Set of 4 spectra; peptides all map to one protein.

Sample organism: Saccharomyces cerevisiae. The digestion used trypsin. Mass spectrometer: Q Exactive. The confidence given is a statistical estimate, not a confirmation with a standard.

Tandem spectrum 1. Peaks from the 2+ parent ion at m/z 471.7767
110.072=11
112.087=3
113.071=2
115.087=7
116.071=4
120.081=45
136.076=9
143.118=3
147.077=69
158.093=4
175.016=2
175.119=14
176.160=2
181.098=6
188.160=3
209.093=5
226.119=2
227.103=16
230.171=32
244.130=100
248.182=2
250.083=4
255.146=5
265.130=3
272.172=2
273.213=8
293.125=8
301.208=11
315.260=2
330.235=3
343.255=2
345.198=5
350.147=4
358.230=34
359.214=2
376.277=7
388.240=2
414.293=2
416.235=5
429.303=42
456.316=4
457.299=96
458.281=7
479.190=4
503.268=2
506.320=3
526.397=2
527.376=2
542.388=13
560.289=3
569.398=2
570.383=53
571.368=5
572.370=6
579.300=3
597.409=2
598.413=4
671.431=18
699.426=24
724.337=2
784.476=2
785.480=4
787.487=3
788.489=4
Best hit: (tmt)-AGVLEPQ (very strong)
Identified fragments: y1 at 147.077, y2-H2O at 226.119, y2-NH3 at 227.103, tag ion at 230.171, y2 at 244.130, a1 at 273.213, b1 at 301.208, a2 at 330.235, b2 at 358.230, a3 at 429.303, b3 at 457.299, a4 at 542.388, b4 at 570.383, a5 at 671.431, b5 at 699.426

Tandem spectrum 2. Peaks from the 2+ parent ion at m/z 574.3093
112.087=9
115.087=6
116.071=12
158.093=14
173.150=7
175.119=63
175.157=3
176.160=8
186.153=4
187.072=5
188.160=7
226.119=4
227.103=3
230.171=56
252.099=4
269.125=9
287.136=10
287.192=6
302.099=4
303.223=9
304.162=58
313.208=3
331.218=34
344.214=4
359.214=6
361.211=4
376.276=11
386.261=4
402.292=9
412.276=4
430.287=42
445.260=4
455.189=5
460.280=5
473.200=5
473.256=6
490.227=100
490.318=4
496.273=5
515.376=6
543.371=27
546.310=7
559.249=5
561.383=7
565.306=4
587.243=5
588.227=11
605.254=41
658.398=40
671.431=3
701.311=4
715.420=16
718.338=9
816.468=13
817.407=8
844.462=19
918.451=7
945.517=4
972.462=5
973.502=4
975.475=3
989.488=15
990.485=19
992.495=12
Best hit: (tmt)-TVIN(deam)GEER (very strong)
Identified fragments: immonium R-NH3 at 112.087, y1-NH3 at 158.093, y1 at 175.119, int GE at 187.072, tag ion at 230.171, y2-NH3 at 287.136, int N(deam)GE at 302.099, a1 at 303.223, y2 at 304.162, b1 at 331.218, a2 at 402.292, b2-H2O at 412.276, b2 at 430.287, y4-NH3 at 473.200, y4 at 490.227, a3 at 515.376, b3 at 543.371, parent-H2O++ at 565.306, y5-H2O at 587.243, y5-NH3 at 588.227, y5 at 605.254, b4 at 658.398, y6-NH3 at 701.311, b5 at 715.420, y6 at 718.338, a6 at 816.468, y7 at 817.407, b6 at 844.462, a7 at 945.517, b7 at 973.502

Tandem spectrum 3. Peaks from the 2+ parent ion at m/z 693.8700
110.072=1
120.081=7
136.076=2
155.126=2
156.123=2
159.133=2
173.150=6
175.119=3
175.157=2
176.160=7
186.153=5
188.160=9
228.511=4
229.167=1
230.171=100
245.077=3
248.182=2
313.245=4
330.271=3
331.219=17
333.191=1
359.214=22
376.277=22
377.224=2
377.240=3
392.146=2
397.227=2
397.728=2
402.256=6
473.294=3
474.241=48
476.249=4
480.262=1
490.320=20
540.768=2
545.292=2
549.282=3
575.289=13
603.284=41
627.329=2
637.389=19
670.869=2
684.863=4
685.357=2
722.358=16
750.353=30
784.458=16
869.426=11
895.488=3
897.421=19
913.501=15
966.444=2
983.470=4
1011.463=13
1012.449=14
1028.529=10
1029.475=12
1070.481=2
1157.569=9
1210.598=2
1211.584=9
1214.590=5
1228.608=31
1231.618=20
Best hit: (tmt)-EDEFFNK(tmt) (very strong)
Identified fragments: immonium F at 120.081, tag ion at 230.171, int DE at 245.077, a1 at 331.219, b1 at 359.214, y1 at 376.277, int DEF at 392.146, y2-NH3 at 473.294, b2 at 474.241, y2 at 490.320, a3 at 575.289, b3 at 603.284, y3 at 637.389, parent-H2O++ at 684.863, parent-NH3++ at 685.357, a4 at 722.358, b4 at 750.353, y4 at 784.458, a5 at 869.426, y5-H2O at 895.488, b5 at 897.421, y5 at 913.501, a6 at 983.470, b6 at 1011.463, y6 at 1028.529

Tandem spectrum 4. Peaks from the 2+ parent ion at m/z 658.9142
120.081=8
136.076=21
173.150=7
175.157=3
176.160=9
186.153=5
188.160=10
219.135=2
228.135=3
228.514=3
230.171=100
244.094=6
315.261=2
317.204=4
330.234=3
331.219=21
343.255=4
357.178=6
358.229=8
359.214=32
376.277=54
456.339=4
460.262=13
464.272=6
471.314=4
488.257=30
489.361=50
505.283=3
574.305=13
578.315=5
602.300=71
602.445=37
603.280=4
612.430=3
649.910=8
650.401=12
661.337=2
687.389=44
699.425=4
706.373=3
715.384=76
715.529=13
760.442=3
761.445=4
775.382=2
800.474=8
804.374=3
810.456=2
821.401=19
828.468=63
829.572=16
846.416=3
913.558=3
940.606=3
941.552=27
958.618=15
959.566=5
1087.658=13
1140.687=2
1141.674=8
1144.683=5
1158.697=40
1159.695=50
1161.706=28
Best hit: (tmt)-EENIILK(tmt) (very strong)
Identified fragments: int NI at 228.135, tag ion at 230.171, int EN at 244.094, a1 at 331.219, int ENI at 357.178, b1 at 359.214, y1 at 376.277, a2 at 460.262, b2 at 488.257, y2 at 489.361, a3 at 574.305, b3 at 602.300, y3 at 602.445, parent-H2O++ at 649.910, parent-NH3++ at 650.401, a4 at 687.389, b4 at 715.384, y4 at 715.529, a5 at 800.474, b5-H2O at 810.456, b5 at 828.468, y5 at 829.572, a6 at 913.558, y6-H2O at 940.606, b6 at 941.552, y6 at 958.618

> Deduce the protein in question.
Acetyl-CoA carboxylase (ACC1, Q00955).